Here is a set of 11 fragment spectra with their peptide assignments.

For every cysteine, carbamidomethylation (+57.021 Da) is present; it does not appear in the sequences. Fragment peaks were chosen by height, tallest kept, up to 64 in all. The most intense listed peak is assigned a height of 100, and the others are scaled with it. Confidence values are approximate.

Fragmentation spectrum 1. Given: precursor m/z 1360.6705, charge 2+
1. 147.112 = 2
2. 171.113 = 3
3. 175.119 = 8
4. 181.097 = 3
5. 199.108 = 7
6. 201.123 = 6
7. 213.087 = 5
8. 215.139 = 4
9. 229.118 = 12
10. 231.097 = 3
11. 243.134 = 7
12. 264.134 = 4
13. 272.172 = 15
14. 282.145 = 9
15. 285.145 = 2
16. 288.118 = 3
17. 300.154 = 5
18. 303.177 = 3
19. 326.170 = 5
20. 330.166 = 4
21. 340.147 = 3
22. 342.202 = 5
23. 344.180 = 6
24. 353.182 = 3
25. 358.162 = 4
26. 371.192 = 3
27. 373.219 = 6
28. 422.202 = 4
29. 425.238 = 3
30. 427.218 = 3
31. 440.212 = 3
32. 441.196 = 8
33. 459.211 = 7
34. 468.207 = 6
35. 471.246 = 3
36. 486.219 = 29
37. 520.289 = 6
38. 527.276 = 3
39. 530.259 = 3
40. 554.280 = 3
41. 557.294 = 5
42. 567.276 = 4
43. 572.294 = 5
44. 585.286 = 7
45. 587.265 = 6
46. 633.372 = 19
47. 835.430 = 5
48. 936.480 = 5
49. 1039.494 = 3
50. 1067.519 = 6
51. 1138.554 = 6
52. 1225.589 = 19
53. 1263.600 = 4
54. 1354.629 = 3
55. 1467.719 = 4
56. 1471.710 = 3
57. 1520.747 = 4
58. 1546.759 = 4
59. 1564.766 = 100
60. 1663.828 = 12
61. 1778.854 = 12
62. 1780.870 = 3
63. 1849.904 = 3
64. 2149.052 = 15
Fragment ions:
175.119	y1 +R
272.172	y2 +P
373.219	y3 +T
520.289	y4 +F
633.372	y5 +I
835.430	y7 +SD
936.480	y8 +T
1067.519	y9 +M
1138.554	y10 +A
1225.589	y11 +S
1354.629	y12 +E
1467.719	y13 +L
1564.766	y14 +P
1663.828	y15 +V
1778.854	y16 +D
1849.904	y17 +A
2149.052	y20 +PTT
229.118	b2 +LD
342.202	b3 +L
471.246	b4 +E
572.294	b5 +T
1546.759	y14-H2O
554.280	b5-H2O
1039.494	b10-H2O
201.123	a2
171.113	int(TP-CO)
181.097	int(TP-H2O)
199.108	int(TP)
213.087	int(ET-H2O)
215.139	int(LE-CO)
231.097	int(ET)
243.134	int(LE)
282.145	int(TPT-H2O)
288.118	int(TAD)
300.154	int(TPT)
326.170	int(LET-H2O)
330.166	int(LES)
344.180	int(LET)
358.162	int(DLE)
371.192	int(PTTA)
425.238	int(DVPL)
427.218	int(PLES)
459.211	int(DLET)
486.219	int(PTTAD)
585.286	int(PTTADV)
Hits:
1) LDLETPTTADVPLESAMTSDIFTPR, 99%
Molecular formula: C118H190N28O43S
Precursor mass error: +0.1 ppm

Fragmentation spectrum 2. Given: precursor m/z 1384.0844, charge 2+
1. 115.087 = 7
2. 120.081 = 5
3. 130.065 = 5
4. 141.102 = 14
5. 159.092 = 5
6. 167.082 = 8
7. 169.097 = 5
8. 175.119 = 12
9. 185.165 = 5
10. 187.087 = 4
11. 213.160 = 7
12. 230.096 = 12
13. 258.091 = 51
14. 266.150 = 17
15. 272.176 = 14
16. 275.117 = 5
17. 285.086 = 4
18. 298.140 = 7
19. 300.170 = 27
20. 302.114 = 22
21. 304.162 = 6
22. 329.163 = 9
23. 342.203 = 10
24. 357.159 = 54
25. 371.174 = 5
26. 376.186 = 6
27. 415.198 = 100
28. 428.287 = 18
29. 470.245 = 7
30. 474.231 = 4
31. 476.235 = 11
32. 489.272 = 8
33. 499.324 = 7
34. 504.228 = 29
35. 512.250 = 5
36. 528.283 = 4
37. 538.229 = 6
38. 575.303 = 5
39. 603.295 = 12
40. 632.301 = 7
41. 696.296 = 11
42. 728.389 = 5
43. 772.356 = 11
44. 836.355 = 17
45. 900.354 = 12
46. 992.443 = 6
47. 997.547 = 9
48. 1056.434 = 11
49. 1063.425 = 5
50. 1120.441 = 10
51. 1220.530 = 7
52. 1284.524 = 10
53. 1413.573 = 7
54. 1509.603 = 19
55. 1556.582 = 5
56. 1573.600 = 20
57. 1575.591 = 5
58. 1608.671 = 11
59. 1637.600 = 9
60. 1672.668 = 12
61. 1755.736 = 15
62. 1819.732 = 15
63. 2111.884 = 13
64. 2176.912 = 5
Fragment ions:
175.119	y1 +R
304.162	y2 +E
538.229	y4 +SM(ox)
696.296	y6 +GT
900.354	y8 +GM(ox)
1063.425	y9 +Y
1120.441	y10 +G
1637.600	y14
300.170	b2 +LW
415.198	b3 +D
528.283	b4 +L
474.231	y4-CH4SO
632.301	y6-CH4SO
836.355	y8-CH4SO
1284.524	y12-CH4SO
1413.573	y13-CH4SO
1573.600	y14-CH4SO
1672.668	y15-CH4SO
1819.732	y16-CH4SO
2111.884	b18-NH3
272.176	a2
357.159	int(PCV)
371.174	int(LPC)
470.245	int(LPCV)
504.228	int(PCVF)
512.250	int(WDLP)
603.295	int(PCVFV)
120.081	imm(F)
159.092	imm(W)
Hits:
1) LWDLPCVFVCENNGYGM(ox)GTSM(ox)ER, 99%
Molecular formula: C117H175N31O39S4
Precursor mass error: -0.1 ppm

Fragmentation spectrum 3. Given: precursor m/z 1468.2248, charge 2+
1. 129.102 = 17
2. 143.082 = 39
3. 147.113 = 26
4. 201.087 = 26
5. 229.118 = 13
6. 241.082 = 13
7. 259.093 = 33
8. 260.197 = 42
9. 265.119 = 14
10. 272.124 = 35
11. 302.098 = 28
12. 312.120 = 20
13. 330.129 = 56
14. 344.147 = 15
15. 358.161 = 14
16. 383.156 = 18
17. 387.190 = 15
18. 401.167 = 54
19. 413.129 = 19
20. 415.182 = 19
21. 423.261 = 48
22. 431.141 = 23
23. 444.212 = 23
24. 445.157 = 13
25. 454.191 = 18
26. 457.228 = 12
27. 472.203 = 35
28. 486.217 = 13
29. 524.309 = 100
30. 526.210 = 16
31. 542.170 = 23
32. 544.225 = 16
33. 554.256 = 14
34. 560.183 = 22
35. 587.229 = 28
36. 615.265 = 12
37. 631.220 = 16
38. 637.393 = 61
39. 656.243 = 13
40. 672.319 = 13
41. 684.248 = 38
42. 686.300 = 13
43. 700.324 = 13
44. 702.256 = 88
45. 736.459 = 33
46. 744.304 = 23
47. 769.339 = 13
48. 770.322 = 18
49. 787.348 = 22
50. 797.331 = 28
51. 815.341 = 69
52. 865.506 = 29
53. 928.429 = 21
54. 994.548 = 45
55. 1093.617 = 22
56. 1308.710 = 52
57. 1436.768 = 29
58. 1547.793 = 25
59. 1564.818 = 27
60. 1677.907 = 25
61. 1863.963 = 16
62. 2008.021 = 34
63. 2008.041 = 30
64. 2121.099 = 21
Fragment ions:
147.113	y1 +K
260.197	y2 +L
423.261	y3 +Y
524.309	y4 +T
637.393	y5 +I
736.459	y6 +V
865.506	y7 +E
994.548	y8 +E
1093.617	y9 +V
1308.710	y11 +SQ
1436.768	y12 +Q
1564.818	y13 +Q
1677.907	y14 +L
1863.963	y16 +DA
2008.021	y18 +GS
2121.099	y19 +I
143.082	b2 +AA
272.124	b3 +E
401.167	b4 +E
472.203	b5 +A
587.229	b6 +D
702.256	b7 +D
815.341	b8 +I
928.429	b9 +I
129.102	y1-H2O
1547.793	y13-NH3
383.156	b4-H2O
454.191	b5-H2O
684.248	b7-H2O
797.331	b8-H2O
444.212	a5
787.348	a8
201.087	int(AE)
229.118	int(DI)
241.082	int(EE-H2O)
259.093	int(EE)
265.119	int(TY)
302.098	int(ADD)
312.120	int(AEE-H2O)
330.129	int(AEE)
344.147	int(DDI)
358.161	int(VEE)
387.190	int(SDAL)
415.182	int(ADDI)
431.141	int(EADD)
445.157	int(EEAD)
457.228	int(DDII)
486.217	int(QVEE)
Hits:
1) AAEEADDIIGSDALQQSQVEEVITYLK, 99%
Molecular formula: C126H203N31O49
Precursor mass error: +0.2 ppm

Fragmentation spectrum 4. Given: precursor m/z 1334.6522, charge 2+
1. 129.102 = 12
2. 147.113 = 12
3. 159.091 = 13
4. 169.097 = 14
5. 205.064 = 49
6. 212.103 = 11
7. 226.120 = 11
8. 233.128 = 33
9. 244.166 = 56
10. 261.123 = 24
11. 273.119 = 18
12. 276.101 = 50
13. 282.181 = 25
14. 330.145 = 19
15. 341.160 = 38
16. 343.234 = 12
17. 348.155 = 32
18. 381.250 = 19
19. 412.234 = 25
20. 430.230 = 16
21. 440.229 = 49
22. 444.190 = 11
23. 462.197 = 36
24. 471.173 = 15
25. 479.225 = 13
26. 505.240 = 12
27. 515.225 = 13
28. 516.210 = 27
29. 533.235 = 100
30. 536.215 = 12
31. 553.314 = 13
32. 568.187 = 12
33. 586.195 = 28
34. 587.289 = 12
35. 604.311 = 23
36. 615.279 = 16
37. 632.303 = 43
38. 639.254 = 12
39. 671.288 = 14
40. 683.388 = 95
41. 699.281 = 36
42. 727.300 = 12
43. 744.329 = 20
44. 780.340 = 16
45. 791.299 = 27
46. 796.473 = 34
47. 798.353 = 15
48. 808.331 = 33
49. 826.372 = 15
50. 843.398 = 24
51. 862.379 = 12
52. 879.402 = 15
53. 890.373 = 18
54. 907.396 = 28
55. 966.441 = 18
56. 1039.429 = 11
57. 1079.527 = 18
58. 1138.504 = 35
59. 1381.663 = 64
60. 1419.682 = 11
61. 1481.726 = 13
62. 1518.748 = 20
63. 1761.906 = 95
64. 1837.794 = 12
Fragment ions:
147.113	y1 +K
244.166	y2 +P
343.234	y3 +V
683.388	y6 +PGW
796.473	y7 +L
1381.663	y12
1761.906	y16
205.064	b2 +M(ox)G
276.101	b3 +A
536.215	b5 +PY
808.331	b8 +SNA
907.396	b9 +V
129.102	y1-H2O
212.103	b3-CH4SO
744.329	b8-CH4SO
791.299	b8-NH3
843.398	b9-CH4SO
890.373	b9-NH3
879.402	a9
226.120	int(GAP)
273.119	int(SNA)
282.181	int(PAI)
330.145	int(PYS-H2O)
341.160	int(PGW)
348.155	int(PYS)
381.250	int(VPAI)
440.229	int(PGWV)
462.197	int(PYSN)
471.173	int(PDEE)
533.235	int(PYSNA)
586.195	int(PDEED)
632.303	int(PYSNAV)
699.281	int(PDEEDL)
159.091	imm(W)
Hits:
1) M(ox)GAPYSNAVPAIVPDEEDLPGWVPK, 90%
Molecular formula: C121H182N28O38S
Precursor mass error: +0.3 ppm

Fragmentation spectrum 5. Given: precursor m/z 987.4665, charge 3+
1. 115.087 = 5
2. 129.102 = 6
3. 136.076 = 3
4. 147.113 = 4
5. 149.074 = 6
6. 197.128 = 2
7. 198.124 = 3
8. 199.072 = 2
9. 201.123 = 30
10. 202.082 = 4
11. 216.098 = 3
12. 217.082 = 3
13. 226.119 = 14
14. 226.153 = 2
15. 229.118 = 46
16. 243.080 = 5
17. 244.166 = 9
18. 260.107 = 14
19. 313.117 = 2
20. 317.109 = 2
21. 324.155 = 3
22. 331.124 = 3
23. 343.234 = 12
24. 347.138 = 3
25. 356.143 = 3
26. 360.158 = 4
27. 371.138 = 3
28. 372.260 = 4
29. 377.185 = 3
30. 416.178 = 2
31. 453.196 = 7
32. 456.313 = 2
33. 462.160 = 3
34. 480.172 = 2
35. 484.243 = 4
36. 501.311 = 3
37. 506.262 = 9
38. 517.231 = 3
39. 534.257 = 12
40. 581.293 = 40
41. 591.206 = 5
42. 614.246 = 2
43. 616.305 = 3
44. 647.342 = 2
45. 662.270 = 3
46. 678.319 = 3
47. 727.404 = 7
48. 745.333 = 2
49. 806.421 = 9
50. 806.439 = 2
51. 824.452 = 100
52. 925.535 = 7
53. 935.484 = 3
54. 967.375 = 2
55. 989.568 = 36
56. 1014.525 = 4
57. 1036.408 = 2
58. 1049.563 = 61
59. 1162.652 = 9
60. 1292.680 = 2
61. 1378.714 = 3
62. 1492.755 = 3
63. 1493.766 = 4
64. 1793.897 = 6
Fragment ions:
147.113	y1 +K
244.166	y2 +P
372.260	y3 +K
501.311	y4 +E
727.404	y6 +PE
824.452	y7 +P
1049.563	y9 +PQ
1162.652	y10 +L
1378.714	y12 +SE
1492.755	y13 +N
1793.897	y16 +SDV
229.118	b2 +VE
360.158	b3 +M
967.375	b8
129.102	y1-H2O
806.439	y7-H2O
935.484	y8-NH3
1036.408	b9-H2O
201.123	a2
198.124	int(PQ-CO)
199.072	int(SE-H2O)
202.082	int(NS)
216.098	int(QS)
217.082	int(SE)
226.119	int(PQ)
260.107	int(MQ)
313.117	int(QSD-H2O)
317.109	int(SDN)
324.155	int(PPE)
331.124	int(QSD)
347.138	int(MQS)
356.143	int(PEE)
416.178	int(SDVN)
453.196	int(PPEE)
480.172	int(SDNY)
484.243	int(PEEK)
581.293	int(PPEEK)
136.076	imm(Y)
1493.766	y13 isotope
Hits:
1) VEMQSDNYSISDVNSELPQPPEEKPK, 99%
Molecular formula: C126H198N32O48S
Precursor mass error: +0.7 ppm

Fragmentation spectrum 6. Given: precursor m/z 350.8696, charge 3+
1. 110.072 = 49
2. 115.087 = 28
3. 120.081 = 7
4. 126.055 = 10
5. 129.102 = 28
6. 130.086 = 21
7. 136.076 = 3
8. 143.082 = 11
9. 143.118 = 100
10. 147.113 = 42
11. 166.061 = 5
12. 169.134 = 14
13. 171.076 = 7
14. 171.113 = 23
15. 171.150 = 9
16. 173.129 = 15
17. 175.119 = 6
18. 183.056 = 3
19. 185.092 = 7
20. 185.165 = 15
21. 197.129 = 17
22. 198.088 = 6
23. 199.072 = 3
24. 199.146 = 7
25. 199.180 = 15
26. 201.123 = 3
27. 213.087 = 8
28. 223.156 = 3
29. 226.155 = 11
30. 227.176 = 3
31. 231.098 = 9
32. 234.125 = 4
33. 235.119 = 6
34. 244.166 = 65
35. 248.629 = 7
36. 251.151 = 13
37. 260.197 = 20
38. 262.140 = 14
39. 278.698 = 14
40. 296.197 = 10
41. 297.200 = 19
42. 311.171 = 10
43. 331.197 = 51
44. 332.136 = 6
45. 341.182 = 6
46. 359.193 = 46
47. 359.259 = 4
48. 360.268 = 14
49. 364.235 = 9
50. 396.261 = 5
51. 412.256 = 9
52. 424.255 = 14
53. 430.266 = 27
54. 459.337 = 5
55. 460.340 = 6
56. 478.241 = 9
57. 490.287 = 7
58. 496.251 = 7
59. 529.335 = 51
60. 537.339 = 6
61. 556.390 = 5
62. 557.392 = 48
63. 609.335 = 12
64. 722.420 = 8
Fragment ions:
147.113	y1 +K
262.140	y2 +D
359.193	y3 +P
496.251	y4 +H
248.629	y4++
609.335	y5 +L
722.420	y6 +I
129.102	y1-H2O
130.086	y1-NH3
341.182	y3-H2O
478.241	y4-H2O
198.088	b2-H2O
199.072	b2-NH3
311.171	b3-H2O
424.255	b4-H2O
537.339	b5-H2O
364.235	int(ILH)
110.072	imm(H)
Hits:
1) QSLILHPDK, 99%
Molecular formula: C47H79N13O14
Precursor mass error: +0.0 ppm

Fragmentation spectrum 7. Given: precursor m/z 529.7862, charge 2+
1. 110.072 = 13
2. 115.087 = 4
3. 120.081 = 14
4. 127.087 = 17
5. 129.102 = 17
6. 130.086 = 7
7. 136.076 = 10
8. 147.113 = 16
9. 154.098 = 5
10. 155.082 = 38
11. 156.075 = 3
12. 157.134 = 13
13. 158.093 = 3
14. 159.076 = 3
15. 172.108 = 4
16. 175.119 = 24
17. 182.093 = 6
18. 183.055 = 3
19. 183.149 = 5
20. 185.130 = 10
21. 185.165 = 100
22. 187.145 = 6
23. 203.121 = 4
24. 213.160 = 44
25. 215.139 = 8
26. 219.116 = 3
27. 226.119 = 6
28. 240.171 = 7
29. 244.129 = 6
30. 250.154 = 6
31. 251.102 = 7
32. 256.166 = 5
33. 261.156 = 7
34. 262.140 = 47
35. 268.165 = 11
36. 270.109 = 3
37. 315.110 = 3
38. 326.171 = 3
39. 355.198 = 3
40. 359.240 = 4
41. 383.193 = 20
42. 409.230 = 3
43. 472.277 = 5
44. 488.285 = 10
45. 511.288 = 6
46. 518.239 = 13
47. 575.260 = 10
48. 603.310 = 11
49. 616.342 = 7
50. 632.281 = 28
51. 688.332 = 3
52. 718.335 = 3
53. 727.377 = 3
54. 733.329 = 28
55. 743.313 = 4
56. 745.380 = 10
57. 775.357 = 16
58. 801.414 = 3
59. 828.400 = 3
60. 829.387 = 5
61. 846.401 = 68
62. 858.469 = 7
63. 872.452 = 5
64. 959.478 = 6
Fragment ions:
147.113	y1 +K
261.156	y3 +GG
518.239	y5 +PC
575.260	y6 +G
632.281	y7 +G
733.329	y8 +T
213.160	b2 +LV
129.102	y1-H2O
130.086	y1-NH3
244.129	y3-NH3
828.400	y9-H2O
829.387	y9-NH3
185.165	a2
127.087	int(GP-CO)
155.082	int(GP)
159.076	int(TG)
187.145	int(LT-CO)
215.139	int(LT)
315.110	int(GPC)
Hits:
1) LVLTGGPCGGK, 99%
Molecular formula: C45H79N13O14S
Precursor mass error: -1.1 ppm

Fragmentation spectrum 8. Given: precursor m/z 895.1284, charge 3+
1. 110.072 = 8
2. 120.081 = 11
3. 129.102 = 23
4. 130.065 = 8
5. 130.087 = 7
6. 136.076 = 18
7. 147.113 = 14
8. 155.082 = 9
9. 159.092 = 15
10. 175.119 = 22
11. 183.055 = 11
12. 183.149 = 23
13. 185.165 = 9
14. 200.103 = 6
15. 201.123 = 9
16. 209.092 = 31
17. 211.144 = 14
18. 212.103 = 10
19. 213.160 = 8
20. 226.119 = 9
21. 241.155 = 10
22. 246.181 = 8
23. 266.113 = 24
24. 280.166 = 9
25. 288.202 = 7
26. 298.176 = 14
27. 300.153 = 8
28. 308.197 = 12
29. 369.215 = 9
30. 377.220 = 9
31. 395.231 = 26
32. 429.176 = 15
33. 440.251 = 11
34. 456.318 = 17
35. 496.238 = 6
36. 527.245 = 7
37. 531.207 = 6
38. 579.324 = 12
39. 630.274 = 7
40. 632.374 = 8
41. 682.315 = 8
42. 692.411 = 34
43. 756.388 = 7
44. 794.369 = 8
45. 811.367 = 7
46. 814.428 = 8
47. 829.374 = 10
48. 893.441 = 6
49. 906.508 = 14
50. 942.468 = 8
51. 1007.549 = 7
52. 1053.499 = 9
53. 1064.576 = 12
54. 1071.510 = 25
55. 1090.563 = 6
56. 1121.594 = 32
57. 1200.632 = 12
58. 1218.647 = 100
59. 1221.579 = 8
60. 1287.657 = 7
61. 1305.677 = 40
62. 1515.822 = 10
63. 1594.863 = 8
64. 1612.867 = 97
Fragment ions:
175.119	y1 +R
288.202	y2 +I
579.324	y4 +YQ
692.411	y5 +L
906.508	y7 +VD
1007.549	y8 +T
1064.576	y9 +G
1121.594	y10 +G
1218.647	y11 +P
1305.677	y12 +S
1515.822	y14 +PI
1612.867	y15 +P
756.388	b7
942.468	b8 +W
1071.510	b9 +E
1200.632	y11-H2O
1287.657	y12-H2O
1594.863	y15-H2O
226.119	b2-NH3
1053.499	b9-H2O
155.082	int(PG)
183.149	int(PI-CO)
201.123	int(SL)
211.144	int(PI)
212.103	int(PGG)
280.166	int(PIS-H2O)
298.176	int(PIS)
308.197	int(PPI)
395.231	int(PPIS)
527.245	int(PGGTVD)
136.076	imm(Y)
159.092	imm(W)
Hits:
1) NKPDSLTWEPPISPGGTVDLYQIR, 99%
Molecular formula: C121H187N31O38
Precursor mass error: -0.7 ppm

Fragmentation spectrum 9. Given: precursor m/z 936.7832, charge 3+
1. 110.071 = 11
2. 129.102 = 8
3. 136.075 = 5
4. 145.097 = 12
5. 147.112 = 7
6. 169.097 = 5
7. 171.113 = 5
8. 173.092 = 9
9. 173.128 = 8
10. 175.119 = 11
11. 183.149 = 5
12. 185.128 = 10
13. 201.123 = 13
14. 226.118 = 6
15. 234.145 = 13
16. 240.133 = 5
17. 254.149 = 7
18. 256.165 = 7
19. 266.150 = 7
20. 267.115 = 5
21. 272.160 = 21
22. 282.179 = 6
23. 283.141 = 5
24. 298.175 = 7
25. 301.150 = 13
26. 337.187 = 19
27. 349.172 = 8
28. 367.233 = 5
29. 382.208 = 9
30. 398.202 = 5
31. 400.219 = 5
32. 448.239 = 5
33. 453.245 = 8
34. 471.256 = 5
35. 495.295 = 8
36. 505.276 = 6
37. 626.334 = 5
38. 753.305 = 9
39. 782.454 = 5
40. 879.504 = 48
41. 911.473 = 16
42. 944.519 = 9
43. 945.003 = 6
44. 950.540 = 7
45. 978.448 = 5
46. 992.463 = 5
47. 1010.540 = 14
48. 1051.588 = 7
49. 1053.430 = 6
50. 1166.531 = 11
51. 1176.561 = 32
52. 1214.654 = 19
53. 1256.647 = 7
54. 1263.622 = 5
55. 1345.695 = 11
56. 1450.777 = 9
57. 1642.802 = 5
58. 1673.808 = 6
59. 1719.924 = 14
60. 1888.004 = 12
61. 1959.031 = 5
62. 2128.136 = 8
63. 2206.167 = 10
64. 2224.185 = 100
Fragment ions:
147.112	y1 +K
234.145	y2 +S
349.172	y3 +D
448.239	y4 +V
978.448	y8
1176.561	y10 +PT
1642.802	y15
173.092	b2 +TA
301.150	b3 +Q
1166.531	b10
129.102	y1-H2O
272.160	y5-H2O++
283.141	b3-H2O
145.097	a2
256.165	int(LAA)
282.179	int(PLA)
110.071	imm(H)
Hits:
1) TAQIEDEEHLPLAANPTEQCLVDSK, 90%
Molecular formula: C118H190N32O45S
Precursor mass error: -0.2 ppm

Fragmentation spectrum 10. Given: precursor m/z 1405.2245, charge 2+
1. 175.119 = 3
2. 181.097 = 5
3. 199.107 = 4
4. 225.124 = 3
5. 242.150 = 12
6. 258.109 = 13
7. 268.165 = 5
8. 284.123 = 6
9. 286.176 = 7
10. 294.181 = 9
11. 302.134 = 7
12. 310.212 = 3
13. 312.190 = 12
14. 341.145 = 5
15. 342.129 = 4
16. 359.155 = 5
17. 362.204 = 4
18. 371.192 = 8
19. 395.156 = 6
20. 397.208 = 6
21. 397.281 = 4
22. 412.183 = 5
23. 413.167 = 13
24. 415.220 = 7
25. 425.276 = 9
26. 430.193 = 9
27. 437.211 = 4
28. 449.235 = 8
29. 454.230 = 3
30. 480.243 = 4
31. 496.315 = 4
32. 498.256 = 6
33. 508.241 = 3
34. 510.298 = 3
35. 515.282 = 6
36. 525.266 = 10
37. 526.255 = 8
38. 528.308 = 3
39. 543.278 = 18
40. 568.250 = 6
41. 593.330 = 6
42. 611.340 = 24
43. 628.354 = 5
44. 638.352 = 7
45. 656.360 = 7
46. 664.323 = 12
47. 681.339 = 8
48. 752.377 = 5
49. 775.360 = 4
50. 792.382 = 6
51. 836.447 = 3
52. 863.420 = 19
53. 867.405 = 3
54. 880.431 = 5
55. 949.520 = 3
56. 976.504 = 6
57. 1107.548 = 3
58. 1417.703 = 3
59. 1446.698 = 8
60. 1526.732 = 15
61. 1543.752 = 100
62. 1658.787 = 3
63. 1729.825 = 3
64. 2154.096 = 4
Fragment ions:
362.204	y4
449.235	y5 +S
664.323	y7 +SQ
792.382	y8 +Q
863.420	y9 +A
976.504	y10 +I
1107.548	y11 +M
1446.698	y14 +PQN
1543.752	y15 +P
1658.787	y16 +D
1729.825	y17 +A
2154.096	y21
242.150	b2 +IQ
371.192	b3 +E
543.278	b5 +TA
656.360	b6 +L
775.360	y8-NH3
1526.732	y15-NH3
225.124	b2-NH3
454.230	b4-H2O
525.266	b5-H2O
526.255	b5-NH3
638.352	b6-H2O
836.447	b8-H2O
515.282	a5
181.097	int(PT-H2O)
199.107	int(PT)
258.109	int(QE)
268.165	int(TAL-H2O)
284.123	int(ADP)
286.176	int(TAL)
294.181	int(LPT-H2O)
302.134	int(ETA)
312.190	int(LPT)
341.145	int(QET-H2O)
359.155	int(QET)
397.208	int(LADP)
415.220	int(ETAL)
425.276	int(LPTL)
430.193	int(QETA)
437.211	int(PPQN)
496.315	int(PTLLA)
568.250	int(PPQNM)
611.340	int(PTLLAD)
681.339	int(PPQNMI)
Hits:
1) IQETALPTLLADPPQNMIAQSQSGTGK, 99%
Molecular formula: C120H201N33O42S
Precursor mass error: +0.6 ppm

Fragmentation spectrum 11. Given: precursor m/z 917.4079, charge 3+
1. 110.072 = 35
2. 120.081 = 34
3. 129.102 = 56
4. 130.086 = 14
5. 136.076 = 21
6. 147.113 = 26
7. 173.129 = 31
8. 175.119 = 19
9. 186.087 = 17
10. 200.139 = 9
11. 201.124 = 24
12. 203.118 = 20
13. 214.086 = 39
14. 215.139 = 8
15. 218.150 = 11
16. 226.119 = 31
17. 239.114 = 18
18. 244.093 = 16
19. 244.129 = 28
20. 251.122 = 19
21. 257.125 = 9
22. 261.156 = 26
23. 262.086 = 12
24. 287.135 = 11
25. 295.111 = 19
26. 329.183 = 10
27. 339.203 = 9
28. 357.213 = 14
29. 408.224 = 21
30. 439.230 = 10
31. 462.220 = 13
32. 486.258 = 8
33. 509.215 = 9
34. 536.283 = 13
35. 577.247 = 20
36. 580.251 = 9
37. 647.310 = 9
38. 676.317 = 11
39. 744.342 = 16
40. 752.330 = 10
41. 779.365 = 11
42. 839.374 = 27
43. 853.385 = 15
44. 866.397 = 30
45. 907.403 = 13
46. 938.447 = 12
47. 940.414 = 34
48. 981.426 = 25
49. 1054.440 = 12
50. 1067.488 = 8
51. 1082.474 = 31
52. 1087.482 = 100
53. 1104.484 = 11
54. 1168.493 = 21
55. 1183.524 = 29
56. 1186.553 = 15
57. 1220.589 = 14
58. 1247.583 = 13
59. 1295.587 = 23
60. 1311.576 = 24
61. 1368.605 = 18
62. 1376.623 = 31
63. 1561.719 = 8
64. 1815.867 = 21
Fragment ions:
147.113	y1 +K
261.156	y2 +N
408.224	y3 +F
536.283	y4 +Q
779.365	y6 +NE
866.397	y7 +S
981.426	y8 +D
1082.474	y9 +T
1183.524	y10 +T
1311.576	y11 +Q
1368.605	y12 +G
244.129	b2 +DK
357.213	b3 +I
486.258	b4 +E
744.342	b6 +EE
907.403	b7 +Y
1054.440	b8 +M(ox)
1168.493	b9 +N
129.102	y1-H2O
130.086	y1-NH3
647.310	y5-H2O
226.119	b2-H2O
339.203	b3-H2O
1104.484	b9-CH4SO
287.135	int(TGQ)
329.183	int(NLT)
120.081	imm(F)
136.076	imm(Y)
Hits:
1) DKIEEEYM(ox)NLTGQTTDSNEQFNK, 99%
Molecular formula: C114H176N30O47S
Precursor mass error: -0.2 ppm

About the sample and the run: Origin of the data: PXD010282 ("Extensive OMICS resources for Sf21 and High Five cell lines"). Organisms in this study: Spodoptera frugiperda and Trichoplusia ni. Digestion was done with trypsin. Charge deconvolution was applied to those fragments whose charge was readable.